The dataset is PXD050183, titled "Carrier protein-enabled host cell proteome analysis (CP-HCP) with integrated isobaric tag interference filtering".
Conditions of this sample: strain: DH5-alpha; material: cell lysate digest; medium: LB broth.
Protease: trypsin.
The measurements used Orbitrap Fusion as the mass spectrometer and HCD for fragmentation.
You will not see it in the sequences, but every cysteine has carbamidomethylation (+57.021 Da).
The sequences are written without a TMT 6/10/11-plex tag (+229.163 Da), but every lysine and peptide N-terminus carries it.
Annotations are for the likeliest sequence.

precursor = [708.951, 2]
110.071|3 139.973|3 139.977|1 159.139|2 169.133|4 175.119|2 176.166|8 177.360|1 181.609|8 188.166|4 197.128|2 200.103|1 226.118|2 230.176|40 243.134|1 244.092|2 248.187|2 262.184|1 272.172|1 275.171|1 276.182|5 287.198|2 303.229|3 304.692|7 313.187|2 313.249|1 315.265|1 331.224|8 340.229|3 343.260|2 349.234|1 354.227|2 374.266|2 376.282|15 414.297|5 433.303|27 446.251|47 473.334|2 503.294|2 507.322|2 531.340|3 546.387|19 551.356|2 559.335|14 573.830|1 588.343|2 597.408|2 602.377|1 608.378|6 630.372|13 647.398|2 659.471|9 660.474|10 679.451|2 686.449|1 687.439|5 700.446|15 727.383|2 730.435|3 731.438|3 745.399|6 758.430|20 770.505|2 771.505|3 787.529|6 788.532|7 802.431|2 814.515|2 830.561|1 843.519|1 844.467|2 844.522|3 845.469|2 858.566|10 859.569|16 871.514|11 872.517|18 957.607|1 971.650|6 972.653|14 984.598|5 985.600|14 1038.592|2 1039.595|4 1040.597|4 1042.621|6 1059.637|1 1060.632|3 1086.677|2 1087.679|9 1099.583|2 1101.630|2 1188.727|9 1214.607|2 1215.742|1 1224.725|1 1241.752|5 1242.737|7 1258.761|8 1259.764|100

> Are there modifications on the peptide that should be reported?
Modifications to report: none.

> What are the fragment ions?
{"y1 +K": 376.28, "y2 +G": 433.30, "y3 +L": 546.39, "y4 +L": 659.47, "y5 +Q": 787.53, "y6 +A": 858.57, "y7 +I": 971.65, "y8 +D": 1086.68, "b1 +T": 331.22, "b2 +D": 446.25, "b3 +I": 559.34, "b4 +A": 630.37, "b5 +Q": 758.43, "b6 +L": 871.51, "b7 +L": 984.60, "y5-NH3": 770.51, "a1": 303.23, "a3": 531.34, "a4": 602.38, "a5": 730.44, "a6": 843.52, "precursor-NH3^2": 700.45}

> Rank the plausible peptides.
TDIAQLLGK
Confidence: 0.99
Lower-ranked matches: n/a

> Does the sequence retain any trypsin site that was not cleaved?
None present.